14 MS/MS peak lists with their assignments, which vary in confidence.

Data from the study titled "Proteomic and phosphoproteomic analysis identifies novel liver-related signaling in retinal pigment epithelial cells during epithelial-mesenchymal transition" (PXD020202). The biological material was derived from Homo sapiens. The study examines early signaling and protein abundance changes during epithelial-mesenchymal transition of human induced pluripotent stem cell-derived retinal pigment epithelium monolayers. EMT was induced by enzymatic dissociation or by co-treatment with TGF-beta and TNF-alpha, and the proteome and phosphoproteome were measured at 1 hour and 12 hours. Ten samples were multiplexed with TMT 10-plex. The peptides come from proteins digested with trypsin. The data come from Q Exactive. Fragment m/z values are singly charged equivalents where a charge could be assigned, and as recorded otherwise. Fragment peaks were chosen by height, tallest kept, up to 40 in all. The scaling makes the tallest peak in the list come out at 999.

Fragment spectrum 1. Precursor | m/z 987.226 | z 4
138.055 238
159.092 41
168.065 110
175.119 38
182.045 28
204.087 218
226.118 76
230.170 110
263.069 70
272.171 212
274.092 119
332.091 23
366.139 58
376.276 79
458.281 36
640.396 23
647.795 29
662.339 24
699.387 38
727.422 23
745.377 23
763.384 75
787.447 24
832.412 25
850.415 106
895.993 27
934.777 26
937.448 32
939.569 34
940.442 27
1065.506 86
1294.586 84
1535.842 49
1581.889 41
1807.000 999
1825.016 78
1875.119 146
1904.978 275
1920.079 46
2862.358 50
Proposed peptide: [+229.1629]-VEM[+15.9949]GTSSQNDVDM[+15.9949]SWIPQETLNQINK[+229.1629]AS[+79.9663]PR
Est. probability: 0.80
Next best: [+229.1629]-VEM[+15.9949]GTSSQNDVDM[+15.9949]SWIPQET[+79.9663]LNQINK[+229.1629]ASPR - 0.05
Precursor neutral mass: 3944.875 Da
Interpreted peaks under the best match:
- imm. W, 159.09
- y1, 175.12
- internal PQ, 226.12
- intact tag, 230.17
- internal DM[+15.9949], 263.07
- y2, 272.17
- b2, 458.28
- b4, 662.34
- b5-CH4SO, 699.39
- b5-H2O, 745.38
- b5, 763.38
- b6-H2O, 832.41
- b6, 850.42
- b7, 937.45
- b8, 1065.51
- b10, 1294.59
- y12-H3PO4, 1581.89
- y14-H3PO4, 1807.00
- y14, 1904.98
- y15-H3PO4, 1920.08

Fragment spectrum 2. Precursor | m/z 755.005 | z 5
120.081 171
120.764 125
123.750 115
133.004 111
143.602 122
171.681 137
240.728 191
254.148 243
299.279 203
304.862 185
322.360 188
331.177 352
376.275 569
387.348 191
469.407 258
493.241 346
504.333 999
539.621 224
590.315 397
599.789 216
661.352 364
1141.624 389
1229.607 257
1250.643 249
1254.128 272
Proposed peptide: [+229.1629]-AAM[+15.9949]AAAQSGTPGPVFVELPVDVLYPYFMVQK[+229.1629]
Est. probability: 0.60
Next best: anything else - 0.40
Precursor neutral mass: 3769.989 Da
Interpreted peaks:
- imm. F, 120.08
- internal GPV, 254.15
- y1, 376.28
- y2, 504.33
- b4, 590.32
- b5, 661.35
- y7, 1141.62

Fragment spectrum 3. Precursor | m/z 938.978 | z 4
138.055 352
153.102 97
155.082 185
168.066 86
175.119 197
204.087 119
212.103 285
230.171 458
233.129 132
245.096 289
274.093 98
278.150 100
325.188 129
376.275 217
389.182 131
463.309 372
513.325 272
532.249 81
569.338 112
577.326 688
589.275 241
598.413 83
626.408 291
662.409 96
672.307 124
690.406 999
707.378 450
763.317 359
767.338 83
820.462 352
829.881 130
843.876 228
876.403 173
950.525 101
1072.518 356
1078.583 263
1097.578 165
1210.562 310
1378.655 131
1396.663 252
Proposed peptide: [+229.1629]-RNSPMAQT[+79.9663]PPC[+57.0215]HLPNIPGVTSPGTLIEDSK[+229.1629]
Est. probability: 0.35
Next best: [+229.1629]-RNS[+79.9663]PMAQTPPC[+57.0215]HLPNIPGVTSPGTLIEDSK[+229.1629] - 0.20; anything else - 0.45
Precursor neutral mass: 3751.883 Da
Interpreted peaks under the best match:
- intact tag, 230.17
- internal LPN, 325.19
- y1, 376.28
- y2, 463.31
- b3-H2O, 569.34
- b8-H2O 2+, 589.28
- y4, 707.38
- y5, 820.46
- b12 2+, 843.88
- b8-H3PO4, 1097.58

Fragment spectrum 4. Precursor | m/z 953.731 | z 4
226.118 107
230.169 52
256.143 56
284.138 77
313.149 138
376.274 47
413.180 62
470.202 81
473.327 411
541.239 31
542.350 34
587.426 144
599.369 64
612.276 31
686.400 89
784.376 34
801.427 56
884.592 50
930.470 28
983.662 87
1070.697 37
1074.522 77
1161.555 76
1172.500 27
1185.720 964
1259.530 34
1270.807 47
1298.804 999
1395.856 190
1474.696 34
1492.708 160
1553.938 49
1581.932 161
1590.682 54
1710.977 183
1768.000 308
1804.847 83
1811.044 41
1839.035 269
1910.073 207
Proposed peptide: [+229.1629]-K[+229.1629]PSLVSDLPWEGAAPQSPSFSGSEDSGS[+79.9663]PK[+229.1629]
Est. probability: 0.98
Next best: none found
Share of listed intensity explained: 99% | Precursor neutral mass: 3810.895 Da
Interpreted peaks:
- internal PQ, 226.12
- intact tag, 230.17
- internal PW-CO, 256.14
- internal PW, 284.14
- internal PQS, 313.15
- y1, 376.27
- internal PWE, 413.18
- internal PWEG, 470.20
- y2, 473.33
- internal PWEGA, 541.24
- y3-H3PO4, 542.35
- b1, 587.43
- y4-H3PO4, 599.37
- internal PWEGAA, 612.28
- y5-H3PO4, 686.40
- y5, 784.38
- y6-H3PO4, 801.43
- b4, 884.59
- y7-H3PO4, 930.47
- b5, 983.66
- b6, 1070.70
- y9-H3PO4, 1074.52
- y10-H3PO4, 1161.56
- y9, 1172.50
- b7, 1185.72
- y10, 1259.53
- a8, 1270.81
- b8, 1298.80
- b9, 1395.86
- y13-H3PO4, 1492.71
- a10, 1553.94
- b10, 1581.93
- y13, 1590.68
- b11, 1710.98
- b12, 1768.00
- y16-H3PO4, 1804.85
- a13, 1811.04
- b13, 1839.04
- b14, 1910.07

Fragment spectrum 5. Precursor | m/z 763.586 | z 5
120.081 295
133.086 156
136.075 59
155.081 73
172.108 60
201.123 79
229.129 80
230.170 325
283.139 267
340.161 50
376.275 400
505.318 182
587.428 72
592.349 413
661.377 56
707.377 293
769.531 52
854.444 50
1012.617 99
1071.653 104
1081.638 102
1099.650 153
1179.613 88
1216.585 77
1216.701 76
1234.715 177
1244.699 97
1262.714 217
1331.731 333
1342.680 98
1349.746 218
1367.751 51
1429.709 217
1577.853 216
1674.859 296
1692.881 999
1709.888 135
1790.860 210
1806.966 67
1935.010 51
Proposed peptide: [+229.1629]-K[+229.1629]IS[+79.9663]ENSYSLDDLEIGPGQLSSSTFDSEK[+229.1629]
Est. probability: 0.95
Next best: none found
Share of listed intensity explained: 75% | Precursor neutral mass: 3812.894 Da
Interpreted peaks:
- imm. F, 120.08
- imm. Y, 136.08
- internal GP, 155.08
- internal SL, 201.12
- intact tag, 230.17
- internal PGQ, 283.14
- internal GPGQ, 340.16
- y1, 376.28
- y2, 505.32
- b1, 587.43
- y3, 592.35
- y4, 707.38
- b3-H3PO4, 769.53
- y5, 854.44
- b5-H3PO4, 1012.62
- b6-H3PO4, 1099.65
- b6-H2O, 1179.61
- y9, 1216.59
- b7-H3PO4, 1262.71
- b7-H2O, 1342.68
- b8-H3PO4, 1349.75
- b8-H2O, 1429.71
- b10-H3PO4, 1577.85
- b11-H3PO4, 1692.88
- b11, 1790.86
- b13-H3PO4, 1935.01

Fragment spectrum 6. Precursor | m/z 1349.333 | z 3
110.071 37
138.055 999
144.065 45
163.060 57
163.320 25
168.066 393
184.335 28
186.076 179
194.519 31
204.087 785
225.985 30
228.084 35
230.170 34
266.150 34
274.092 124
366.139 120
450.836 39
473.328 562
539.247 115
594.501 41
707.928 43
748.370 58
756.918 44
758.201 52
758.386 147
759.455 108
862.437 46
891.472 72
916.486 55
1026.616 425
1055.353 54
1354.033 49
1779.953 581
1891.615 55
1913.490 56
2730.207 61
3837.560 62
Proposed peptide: [+229.1629]-TSSVVEEHFQASVS[+79.9663]PTEAAPPATGDQSPGLGTQPK[+229.1629]
Est. probability: 0.30
Next best: [+229.1629]-TSSVVEEHFQAS[+79.9663]VSPTEAAPPATGDQSPGLGTQPK[+229.1629] - 0.05; [+229.1629]-TSSVVEEHFQASVSPTEAAPPATGDQS[+79.9663]PGLGTQPK[+229.1629] - 0.05; anything else - 0.60
Precursor neutral mass: 4044.977 Da
Interpreted peaks under the best match:
- imm. H, 110.07
- intact tag, 230.17
- internal APP, 266.15
- y2, 473.33
- internal PPATGD, 539.25
- y5, 759.46
- y8, 1026.62
- y16, 1779.95

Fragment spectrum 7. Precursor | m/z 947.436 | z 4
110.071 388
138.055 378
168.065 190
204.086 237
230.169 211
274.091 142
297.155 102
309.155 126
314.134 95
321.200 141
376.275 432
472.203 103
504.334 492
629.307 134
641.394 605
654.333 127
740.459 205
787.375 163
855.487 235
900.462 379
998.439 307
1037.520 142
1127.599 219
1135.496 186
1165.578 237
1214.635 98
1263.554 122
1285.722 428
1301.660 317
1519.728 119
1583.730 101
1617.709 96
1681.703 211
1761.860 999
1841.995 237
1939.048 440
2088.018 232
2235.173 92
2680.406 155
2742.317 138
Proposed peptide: [+229.1629]-TNS[+79.9663]DSALHQSTM[+15.9949]TPTQPESFSSGSQDVHQK[+229.1629]
Est. probability: 0.40
Next best: [+229.1629]-T[+79.9663]NSDSALHQSTM[+15.9949]TPTQPESFSSGSQDVHQK[+229.1629] - 0.30; [+229.1629]-TNSDS[+79.9663]ALHQSTM[+15.9949]TPTQPESFSSGSQDVHQK[+229.1629] - 0.25
Precursor neutral mass: 3785.715 Da
Interpreted peaks under the best match:
- imm. H, 110.07
- intact tag, 230.17
- internal PES, 314.13
- y3 2+, 321.20
- y1, 376.28
- y2, 504.33
- b4-H3PO4, 629.31
- y3, 641.39
- y4, 740.46
- b6-H3PO4, 787.38
- y5, 855.49
- b7-H3PO4, 900.46
- b7, 998.44
- b8-H3PO4, 1037.52
- y8, 1127.60
- b8, 1135.50
- b9-H3PO4, 1165.58
- y9, 1214.64
- b9, 1263.55
- y10, 1301.66
- b13-H2O, 1681.70
- y14, 1761.86
- y17, 2088.02

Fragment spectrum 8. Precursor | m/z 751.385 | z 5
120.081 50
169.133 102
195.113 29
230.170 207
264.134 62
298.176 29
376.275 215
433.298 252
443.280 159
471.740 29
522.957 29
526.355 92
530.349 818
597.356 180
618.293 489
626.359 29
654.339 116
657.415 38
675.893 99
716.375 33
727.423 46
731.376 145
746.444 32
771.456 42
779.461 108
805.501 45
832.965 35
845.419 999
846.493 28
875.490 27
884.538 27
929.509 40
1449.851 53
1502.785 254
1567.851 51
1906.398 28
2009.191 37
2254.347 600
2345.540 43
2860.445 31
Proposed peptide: [+229.1629]-GTDDLNPVTSTPAK[+229.1629]PSSPPPEFSFNT[+79.9663]PGK[+229.1629]
Est. probability: 0.70
Next best: [+229.1629]-GTDDLNPVTSTPAK[+229.1629]PSSPPPEFS[+79.9663]FNTPGK[+229.1629] - 0.10; anything else - 0.20
Precursor neutral mass: 3751.889 Da
Interpreted peaks under the best match:
- imm. F, 120.08
- internal PP, 195.11
- intact tag, 230.17
- internal PVT, 298.18
- y1, 376.28
- y2, 433.30
- internal PAK[+229.1629], 526.36
- y3, 530.35
- b4, 618.29
- y11-H3PO4 2+, 716.38
- y5-H3PO4, 727.42
- b5, 731.38
- b6, 845.42

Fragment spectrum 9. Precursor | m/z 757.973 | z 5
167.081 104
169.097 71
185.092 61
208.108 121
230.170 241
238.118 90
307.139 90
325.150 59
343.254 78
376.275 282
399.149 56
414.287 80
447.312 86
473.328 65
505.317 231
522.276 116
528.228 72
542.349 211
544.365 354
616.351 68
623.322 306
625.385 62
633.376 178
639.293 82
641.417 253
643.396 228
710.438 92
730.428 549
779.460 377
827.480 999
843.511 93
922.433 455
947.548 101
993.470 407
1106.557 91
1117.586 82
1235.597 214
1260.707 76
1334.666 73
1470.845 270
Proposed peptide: [+229.1629]-LAQTLSC[+57.0215]NYNQPSLDDVSVVDSSPASS[+79.9663]PPAK[+229.1629]
Est. probability: 0.80
Next best: anything else - 0.20
Precursor neutral mass: 3784.829 Da
Interpreted peaks:
- intact tag, 230.17
- b1, 343.25
- y1, 376.28
- b2, 414.29
- y2, 447.31
- internal PSLDD, 528.23
- b3, 542.35
- y3, 544.37
- b4-H2O, 625.39
- y4, 641.42
- b4, 643.40
- y5-H3PO4, 710.44
- b6, 843.51
- b8, 1117.59

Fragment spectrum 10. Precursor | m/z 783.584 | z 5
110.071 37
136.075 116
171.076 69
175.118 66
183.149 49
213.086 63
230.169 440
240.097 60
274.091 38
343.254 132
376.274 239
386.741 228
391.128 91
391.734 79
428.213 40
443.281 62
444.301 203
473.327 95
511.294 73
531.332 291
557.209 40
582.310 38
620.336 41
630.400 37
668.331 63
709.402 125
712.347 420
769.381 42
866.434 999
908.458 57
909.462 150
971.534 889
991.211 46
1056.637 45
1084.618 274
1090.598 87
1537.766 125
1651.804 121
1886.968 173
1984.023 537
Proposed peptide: [+229.1629]-ITSVS[+79.9663]TGNLC[+57.0215]TEEQTPPPRPEAYPIPTQTYTR
Est. probability: 0.65
Next best: [+229.1629]-ITSVST[+79.9663]GNLC[+57.0215]TEEQTPPPRPEAYPIPTQTYTR - 0.20
Precursor neutral mass: 3912.884 Da
Interpreted peaks under the best match:
- imm. Y, 136.08
- y1, 175.12
- intact tag, 230.17
- b1, 343.25
- internal C[+57.0215]TE, 391.13
- internal PTQT, 428.21
- b2, 444.30
- b3, 531.33
- b4, 630.40
- y5, 668.33
- y6, 769.38
- y7, 866.43
- b8-H3PO4, 971.53
- b9-H3PO4, 1084.62
- y16, 1886.97
- y17, 1984.02

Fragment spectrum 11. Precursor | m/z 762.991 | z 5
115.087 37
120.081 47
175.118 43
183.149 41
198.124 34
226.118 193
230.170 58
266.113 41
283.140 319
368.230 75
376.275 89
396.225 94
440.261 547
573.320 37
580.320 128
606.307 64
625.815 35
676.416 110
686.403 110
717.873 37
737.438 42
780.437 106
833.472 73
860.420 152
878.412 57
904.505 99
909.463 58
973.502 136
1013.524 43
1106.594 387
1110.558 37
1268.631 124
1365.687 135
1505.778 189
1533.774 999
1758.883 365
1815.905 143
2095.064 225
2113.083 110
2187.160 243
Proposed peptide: [+229.1629]-VSGEEELHTGPPAPQGPLSVPQGLPTQSLAS[+79.9663]PPAR
Est. probability: 0.90
Next best: none found
Share of listed intensity explained: 74% | Precursor neutral mass: 3809.919 Da
Interpreted peaks:
- y1, 175.12
- internal PQ-CO, 198.12
- internal PQ, 226.12
- intact tag, 230.17
- internal PQG, 283.14
- internal QGPL, 396.23
- y4, 440.26
- y6-H3PO4, 580.32
- b9 2+, 606.31
- b10-H2O 2+, 625.82
- y8-H3PO4, 780.44
- b6, 860.42
- y8, 878.41
- b7, 973.50
- b18 2+, 1013.52
- b8, 1110.56
- b10, 1268.63
- b11, 1365.69
- a13, 1505.78
- b13, 1533.77
- b15, 1758.88
- b16, 1815.91
- b19-H2O, 2095.06
- b19, 2113.08

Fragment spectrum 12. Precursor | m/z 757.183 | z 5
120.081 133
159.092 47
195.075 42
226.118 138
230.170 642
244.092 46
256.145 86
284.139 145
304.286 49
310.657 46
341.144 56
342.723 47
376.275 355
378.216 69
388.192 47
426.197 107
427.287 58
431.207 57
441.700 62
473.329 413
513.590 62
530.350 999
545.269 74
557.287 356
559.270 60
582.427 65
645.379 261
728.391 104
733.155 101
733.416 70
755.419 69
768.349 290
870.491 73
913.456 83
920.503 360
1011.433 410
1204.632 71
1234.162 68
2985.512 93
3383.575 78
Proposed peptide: [+229.1629]-SNS[+79.9663]GLGGEVSGVMSK[+229.1629]PNVDPQPWFQDGPK[+229.1629]
Est. probability: 0.80
Next best: [+229.1629]-S[+79.9663]NSGLGGEVSGVMSK[+229.1629]PNVDPQPWFQDGPK[+229.1629] - 0.10
Precursor neutral mass: 3780.879 Da
Interpreted peaks under the best match:
- imm. F, 120.08
- imm. W, 159.09
- internal PQ, 226.12
- intact tag, 230.17
- internal QD, 244.09
- internal PW-CO, 256.15
- internal PW, 284.14
- internal DPQ, 341.14
- y1, 376.28
- y5-H2O 2+, 378.22
- internal PNVD, 426.20
- internal PWF, 431.21
- y2, 473.33
- y3, 530.35
- b4-H3PO4, 557.29
- internal QPWF, 559.27
- y4, 645.38
- y5-H2O, 755.42
- b5, 768.35
- b8-H3PO4, 913.46
- y6, 920.50
- b8, 1011.43

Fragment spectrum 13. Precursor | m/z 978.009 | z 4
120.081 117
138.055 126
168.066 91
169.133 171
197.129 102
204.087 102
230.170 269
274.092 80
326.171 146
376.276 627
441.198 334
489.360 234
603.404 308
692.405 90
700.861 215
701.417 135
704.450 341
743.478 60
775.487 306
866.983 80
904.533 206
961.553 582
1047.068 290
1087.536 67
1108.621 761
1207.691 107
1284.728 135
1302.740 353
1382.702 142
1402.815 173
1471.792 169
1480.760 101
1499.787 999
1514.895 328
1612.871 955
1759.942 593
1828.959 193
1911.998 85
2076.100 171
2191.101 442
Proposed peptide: [+229.1629]-K[+229.1629]SSTGS[+79.9663]ISNVLFSTQDPVEDAVFGEATNLK[+229.1629]
Est. probability: 0.30
Next best: [+229.1629]-K[+229.1629]SS[+79.9663]TGSISNVLFSTQDPVEDAVFGEATNLK[+229.1629] - 0.25; [+229.1629]-K[+229.1629]S[+79.9663]STGSISNVLFSTQDPVEDAVFGEATNLK[+229.1629] - 0.20; [+229.1629]-K[+229.1629]SST[+79.9663]GSISNVLFSTQDPVEDAVFGEATNLK[+229.1629] - 0.15
Precursor neutral mass: 3908.007 Da
Interpreted peaks under the best match:
- imm. F, 120.08
- internal PV-CO, 169.13
- internal PV, 197.13
- intact tag, 230.17
- internal PVE, 326.17
- y1, 376.28
- internal DPVE, 441.20
- y2, 489.36
- y3, 603.40
- b9 2+, 700.86
- y4, 704.45
- b3-H2O, 743.48
- y5, 775.49
- y6, 904.53
- y7, 961.55
- b16-H3PO4 2+, 1047.07
- b16-NH3 2+, 1087.54
- y8, 1108.62
- y9, 1207.69
- b9-H3PO4, 1302.74
- b9-H2O, 1382.70
- a10, 1471.79
- b10, 1499.79
- b11-H3PO4, 1514.90
- b11, 1612.87
- b12, 1759.94
- b13-H2O, 1828.96
- b16, 2191.10

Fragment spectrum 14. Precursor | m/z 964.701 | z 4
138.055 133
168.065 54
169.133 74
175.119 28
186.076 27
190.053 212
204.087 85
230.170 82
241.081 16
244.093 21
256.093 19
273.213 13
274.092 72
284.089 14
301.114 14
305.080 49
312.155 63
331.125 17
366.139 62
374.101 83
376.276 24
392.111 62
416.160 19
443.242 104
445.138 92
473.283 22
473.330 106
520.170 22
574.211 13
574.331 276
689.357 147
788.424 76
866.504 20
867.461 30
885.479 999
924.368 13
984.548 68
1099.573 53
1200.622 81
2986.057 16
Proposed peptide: [+42.0106]-M[+15.9949]DSAGQDINLNS[+79.9663]PNK[+229.1629]GLLSDSMTDVPVDTGVAAR
Est. probability: 0.60
Next best: [+42.0106]-M[+15.9949]DSAGQDINLNSPNK[+229.1629]GLLS[+79.9663]DSMTDVPVDTGVAAR - 0.15; [+42.0106]-M[+15.9949]DSAGQDINLNSPNK[+229.1629]GLLSDS[+79.9663]MTDVPVDTGVAAR - 0.10
Precursor neutral mass: 3854.775 Da
Interpreted peaks under the best match:
- y1, 175.12
- b1, 190.05
- intact tag, 230.17
- b2-CH4SO, 241.08
- internal QD, 244.09
- internal GQD, 301.11
- b2, 305.08
- internal DVP, 312.16
- internal DSAG, 331.13
- b3-H2O, 374.10
- b3, 392.11
- y9 2+, 443.24
- b4-H2O, 445.14
- y5, 473.28
- b5, 520.17
- y6, 574.33
- y7, 689.36
- y8, 788.42
- y9-H2O, 867.46
- y9, 885.48
- y10, 984.55
- y11, 1099.57
- y12, 1200.62